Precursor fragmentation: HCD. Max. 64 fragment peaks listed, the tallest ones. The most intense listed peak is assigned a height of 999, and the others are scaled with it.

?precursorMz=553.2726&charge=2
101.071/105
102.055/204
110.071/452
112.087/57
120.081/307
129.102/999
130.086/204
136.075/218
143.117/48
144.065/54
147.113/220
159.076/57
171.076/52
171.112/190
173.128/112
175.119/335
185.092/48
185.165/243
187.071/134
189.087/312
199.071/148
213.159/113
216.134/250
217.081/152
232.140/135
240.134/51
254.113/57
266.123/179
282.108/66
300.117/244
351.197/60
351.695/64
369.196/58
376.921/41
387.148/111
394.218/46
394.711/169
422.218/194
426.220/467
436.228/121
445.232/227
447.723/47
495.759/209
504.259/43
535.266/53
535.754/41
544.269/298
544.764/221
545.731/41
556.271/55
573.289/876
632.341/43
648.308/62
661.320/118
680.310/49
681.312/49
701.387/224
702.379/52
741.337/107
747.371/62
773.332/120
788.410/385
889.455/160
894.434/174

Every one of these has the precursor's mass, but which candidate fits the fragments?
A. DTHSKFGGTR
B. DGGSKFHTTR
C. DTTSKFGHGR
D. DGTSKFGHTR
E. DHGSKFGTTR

Candidate C. Matched ions (b and y): 5 for A, 2 for B, 13 for C, 2 for D and 2 for E.

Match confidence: near certain
Peak identities: 110.071: H immonium, 112.087: R-NH3 immonium, 120.081: F immonium, 175.119: y1, 189.087: a2, 199.071: b2-H2O, 216.134: int(SK), 217.081: b2, 232.140: y2, 300.117: b3-H2O, 351.197: y6++, 369.196: y3, 387.148: b4-H2O, 394.711: y7++, 426.220: y4, 436.228: y8-H2O++, 445.232: y8++, 495.759: y9++, 544.269: precursor-H2O++, 544.764: precursor-NH3++, 573.289: y5, 701.387: y6, 788.410: y7, 889.455: y8